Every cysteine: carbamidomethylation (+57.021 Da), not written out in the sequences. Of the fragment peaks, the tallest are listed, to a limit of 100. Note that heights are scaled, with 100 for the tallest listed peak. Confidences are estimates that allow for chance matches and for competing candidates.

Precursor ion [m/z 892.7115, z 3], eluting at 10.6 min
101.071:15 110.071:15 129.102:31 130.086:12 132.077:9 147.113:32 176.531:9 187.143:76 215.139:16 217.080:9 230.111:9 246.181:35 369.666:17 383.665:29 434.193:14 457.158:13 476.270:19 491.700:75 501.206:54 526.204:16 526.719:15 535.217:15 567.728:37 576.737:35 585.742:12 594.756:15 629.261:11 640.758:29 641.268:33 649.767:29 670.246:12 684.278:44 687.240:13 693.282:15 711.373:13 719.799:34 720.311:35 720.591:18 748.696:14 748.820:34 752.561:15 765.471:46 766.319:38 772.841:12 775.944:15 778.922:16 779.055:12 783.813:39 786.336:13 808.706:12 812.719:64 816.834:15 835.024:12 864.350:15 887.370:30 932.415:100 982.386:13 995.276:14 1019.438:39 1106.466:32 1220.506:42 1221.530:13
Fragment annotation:
- y8, 932.415
- b8²⁺, 491.700
- b4, 501.206
- b12-H2O²⁺, 684.278
- y11, 1220.506
- y9, 1019.438
- b6, 766.319
- y2, 246.181
- b10-H2O²⁺, 576.737
- b13-H2O²⁺, 719.799
- b11-NH3²⁺, 641.268
- y10, 1106.466
- y1, 147.113
- y1-H2O, 129.102
- b11²⁺, 649.767
- b6²⁺, 383.665
- b11-H2O²⁺, 640.758
- y4, 476.270
- b9-H2O²⁺, 526.204
- immonium H, 110.071
- b12²⁺, 693.282
- b9²⁺, 535.217
- immonium Q, 101.071
- b16-NH3²⁺, 864.350
- b7²⁺, 434.193
- PDEDTE internal, 687.240
- b8, 982.386
- PDED internal, 457.158
- b10²⁺, 585.742
- y1-NH3, 130.086
- b5, 629.261
- TD internal, 217.080
- TQ internal, 230.111
Top hit: NDRDQHTDSTQSANSSPDEDTEVK
Conf.: 0.99
Calculated monoisotopic mass: 2675.1179 Da; Precursor error: -2.0 ppm; Matched intensity: 59%; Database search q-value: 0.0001; Protein match: Histone-lysine N-methyltransferase 2A (KMT2A, Q03164); Protein positions: 2377-2400; Protein's organism: Homo sapiens

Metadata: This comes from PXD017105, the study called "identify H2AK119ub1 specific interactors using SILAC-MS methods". The sample was obtained from Homo sapiens. Sample conditions: strain: HEK293T; material: nuclear extract pull-down; extract: mononucleosome pull-down, in-gel digest; bait: H2AK119ub1 mononucleosome and unmodified H2A mononucleosome mixed. enzyme=trypsin. Instrument: Q Exactive; fragmentation: HCD.